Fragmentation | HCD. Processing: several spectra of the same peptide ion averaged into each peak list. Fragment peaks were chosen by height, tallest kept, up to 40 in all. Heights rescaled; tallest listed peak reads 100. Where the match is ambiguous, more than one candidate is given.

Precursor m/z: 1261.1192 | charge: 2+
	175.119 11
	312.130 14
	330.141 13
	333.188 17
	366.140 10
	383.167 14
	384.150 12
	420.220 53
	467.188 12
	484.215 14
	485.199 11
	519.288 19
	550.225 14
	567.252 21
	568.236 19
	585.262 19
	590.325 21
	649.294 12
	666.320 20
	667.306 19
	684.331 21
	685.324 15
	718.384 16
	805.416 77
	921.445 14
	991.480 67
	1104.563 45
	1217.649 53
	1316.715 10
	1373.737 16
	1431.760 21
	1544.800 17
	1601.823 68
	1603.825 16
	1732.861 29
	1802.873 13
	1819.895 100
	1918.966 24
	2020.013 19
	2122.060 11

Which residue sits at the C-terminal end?
Arginine, i.e. R.

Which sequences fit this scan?
1. NGGTATTVSMGNGGVLLADSGAAVSGTR | 99%

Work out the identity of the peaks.
175.119 (y1); 333.188 (y3); 420.220 (y4); 519.288 (y5); 590.325 (y6); 718.384 (y8); 805.416 (y9); 991.480 (y11); 1104.563 (y12); 1217.649 (y13); 1316.715 (y14); 1373.737 (y15); 1544.800 (y17); 1732.861 (y19); 1819.895 (y20); 1918.966 (y21); 2020.013 (y22); 330.141 (b4); 1802.873 (y20-NH3); 312.130 (b4-H2O); 383.167 (b5-H2O); 384.150 (b5-NH3); 484.215 (b6-H2O); 485.199 (b6-NH3); 585.262 (b7-H2O); 684.331 (b8-H2O); 685.324 (b8-H2O isotope)